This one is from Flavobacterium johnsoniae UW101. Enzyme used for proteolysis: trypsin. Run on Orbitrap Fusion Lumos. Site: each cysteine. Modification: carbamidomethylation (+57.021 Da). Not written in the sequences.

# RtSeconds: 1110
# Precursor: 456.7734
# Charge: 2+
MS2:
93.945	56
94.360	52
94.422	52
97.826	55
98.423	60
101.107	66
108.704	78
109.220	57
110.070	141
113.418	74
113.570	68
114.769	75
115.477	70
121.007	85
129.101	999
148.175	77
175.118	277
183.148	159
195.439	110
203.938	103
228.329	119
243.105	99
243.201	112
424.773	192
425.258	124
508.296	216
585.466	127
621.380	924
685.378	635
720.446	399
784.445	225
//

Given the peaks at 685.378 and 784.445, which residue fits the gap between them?
The step is 99.067; valine (V) has residue mass 99.068 and matches it.

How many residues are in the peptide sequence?
7 residues in total.

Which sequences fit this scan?
KVLM[Oxidation]HLR, 0.99

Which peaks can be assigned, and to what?
y1 (175.118); y3 (425.258); y5 (685.378); y6 (784.445); y4-CH4SO (508.296); y5-CH4SO (621.380); y6-CH4SO (720.446); a1 (101.107); precursor-CH4SO^2+ (424.773); immonium H (110.070)